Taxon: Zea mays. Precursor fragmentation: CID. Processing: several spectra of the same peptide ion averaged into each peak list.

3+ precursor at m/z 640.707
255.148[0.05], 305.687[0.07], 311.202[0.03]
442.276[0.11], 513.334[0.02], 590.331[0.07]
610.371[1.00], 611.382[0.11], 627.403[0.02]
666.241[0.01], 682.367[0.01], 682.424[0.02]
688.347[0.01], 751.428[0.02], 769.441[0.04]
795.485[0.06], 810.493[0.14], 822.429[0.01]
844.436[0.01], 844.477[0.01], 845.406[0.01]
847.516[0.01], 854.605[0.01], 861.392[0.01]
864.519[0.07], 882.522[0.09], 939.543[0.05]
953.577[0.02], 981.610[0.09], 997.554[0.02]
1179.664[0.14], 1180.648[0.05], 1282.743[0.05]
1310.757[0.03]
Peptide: LPFRLPASVESLPAGLPR (confidence 0.90)
Modified residues: none
Chemical formula: C89H146N24O23
Intensity explained: 88%
Bond coverage: 8 of 17
Stretches of unproven order: L1-L5, P6-A7, S11-L12, G15-R18
Fragment ions: {"442.28": "y4", "513.33": "y5", "610.37": "y6", "305.69": "y6 2+", "810.49": "y8", "939.54": "y9", "627.40": "b5", "795.49": "b7", "882.52": "b8", "981.61": "b9", "1310.76": "b12", "255.15": "y2-NH3", "864.52": "b8-H2O", "1179.66": "b11-H2O", "1180.65": "b11-NH3", "590.33": "b11-H2O 2+", "611.38": "y6 isotope"}